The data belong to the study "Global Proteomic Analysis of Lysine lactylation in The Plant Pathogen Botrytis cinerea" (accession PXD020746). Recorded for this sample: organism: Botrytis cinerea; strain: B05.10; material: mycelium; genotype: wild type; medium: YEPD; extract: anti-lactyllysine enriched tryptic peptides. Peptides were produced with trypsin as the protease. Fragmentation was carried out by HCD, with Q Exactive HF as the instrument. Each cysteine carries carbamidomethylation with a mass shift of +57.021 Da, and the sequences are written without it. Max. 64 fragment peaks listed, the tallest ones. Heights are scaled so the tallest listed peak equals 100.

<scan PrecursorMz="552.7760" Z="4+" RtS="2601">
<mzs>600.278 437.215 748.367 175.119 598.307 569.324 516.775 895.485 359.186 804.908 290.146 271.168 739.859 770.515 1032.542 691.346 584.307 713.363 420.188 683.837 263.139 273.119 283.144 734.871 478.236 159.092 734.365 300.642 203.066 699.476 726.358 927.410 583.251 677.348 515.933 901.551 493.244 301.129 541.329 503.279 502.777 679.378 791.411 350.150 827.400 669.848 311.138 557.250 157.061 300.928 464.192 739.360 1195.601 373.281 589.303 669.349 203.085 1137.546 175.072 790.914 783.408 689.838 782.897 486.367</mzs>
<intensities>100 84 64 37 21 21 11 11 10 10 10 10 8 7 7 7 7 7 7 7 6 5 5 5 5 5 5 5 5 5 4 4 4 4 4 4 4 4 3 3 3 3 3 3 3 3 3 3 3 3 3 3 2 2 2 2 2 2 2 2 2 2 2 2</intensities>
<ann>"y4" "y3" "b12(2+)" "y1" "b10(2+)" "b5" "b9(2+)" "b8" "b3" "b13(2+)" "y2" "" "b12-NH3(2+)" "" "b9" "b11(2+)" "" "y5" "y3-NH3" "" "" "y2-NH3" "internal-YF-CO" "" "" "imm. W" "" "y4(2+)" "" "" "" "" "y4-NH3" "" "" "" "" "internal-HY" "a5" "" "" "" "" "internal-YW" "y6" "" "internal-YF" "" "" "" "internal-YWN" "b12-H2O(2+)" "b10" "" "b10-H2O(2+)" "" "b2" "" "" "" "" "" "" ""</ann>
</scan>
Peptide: AMRPLPTQHYWNIYFDR (almost certain)
PTMs: none; Molecular formula: C103H146N28O25S; Calculated monoisotopic mass: 2207.0735 Da; Error: +0.6 ppm; Explained intensity: 79%; Residues whose order the peaks leave open: A1-M2, P4-L5, P6-Q8